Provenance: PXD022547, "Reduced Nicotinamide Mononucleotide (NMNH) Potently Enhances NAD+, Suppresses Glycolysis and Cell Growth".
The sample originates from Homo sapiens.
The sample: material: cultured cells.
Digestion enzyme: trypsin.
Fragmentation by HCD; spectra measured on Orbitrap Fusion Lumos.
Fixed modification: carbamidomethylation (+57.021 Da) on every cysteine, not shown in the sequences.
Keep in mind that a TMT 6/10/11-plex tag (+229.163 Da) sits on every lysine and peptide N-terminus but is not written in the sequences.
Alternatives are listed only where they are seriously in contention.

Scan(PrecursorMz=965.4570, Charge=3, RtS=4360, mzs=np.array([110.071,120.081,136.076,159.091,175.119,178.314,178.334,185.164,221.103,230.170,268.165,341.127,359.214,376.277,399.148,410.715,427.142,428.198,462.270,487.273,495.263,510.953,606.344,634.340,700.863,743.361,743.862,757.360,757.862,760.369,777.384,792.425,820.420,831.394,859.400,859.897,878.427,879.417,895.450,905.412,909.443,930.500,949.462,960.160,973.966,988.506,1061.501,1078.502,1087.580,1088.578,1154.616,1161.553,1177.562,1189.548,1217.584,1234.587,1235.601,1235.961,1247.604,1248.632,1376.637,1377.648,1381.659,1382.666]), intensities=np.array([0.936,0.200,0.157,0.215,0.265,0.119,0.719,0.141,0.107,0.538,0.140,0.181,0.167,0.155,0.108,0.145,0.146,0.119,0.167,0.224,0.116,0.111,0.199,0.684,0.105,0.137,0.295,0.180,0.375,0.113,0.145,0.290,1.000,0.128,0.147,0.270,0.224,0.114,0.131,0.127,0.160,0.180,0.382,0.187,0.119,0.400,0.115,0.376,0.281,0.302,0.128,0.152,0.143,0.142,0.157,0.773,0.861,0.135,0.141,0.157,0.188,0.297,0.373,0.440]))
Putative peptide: EQFWPAVCEHFGVEATGEESSIR, confident
Modified residues: only the fixed ones
Elemental formula: C125[13C]4H189N32[15N]O41S
Calculated mass: 2893.3544 Da
Error: -1.8 ppm
Matched intensity: 69%
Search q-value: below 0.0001
Source protein: NADPH--cytochrome P450 reductase (POR, P16435)
Organism: Homo sapiens
Observed mass: 2893.349 Da
Order not fixed by the main ion series: P5-A6, G17-E19, S20-I22
Ion assignments: 110.071 (immonium H), 120.081 (immonium F), 159.091 (immonium W), 175.119 (y1), 230.170 (tag ion), 268.165 (int PAV), 359.214 (b1), 427.142 (int CEH), 428.198 (int PAVC), 462.270 (y4), 487.273 (b2), 606.344 (a3), 634.340 (b3), 757.360 (b10++), 777.384 (y7), 792.425 (a4), 820.420 (b4), 859.400 (b12++), 859.897 (b12++ 13C), 878.427 (y8), 949.462 (y9), 988.506 (b6), 1078.502 (y10), 1087.580 (b7), 1088.578 (b7 13C), 1177.562 (y11), 1217.584 (y12-NH3), 1234.587 (y12), 1235.601 (y12 13C), 1247.604 (b8), 1376.637 (b9), 1377.648 (b9 13C), 1381.659 (y13), 1382.666 (y13 13C)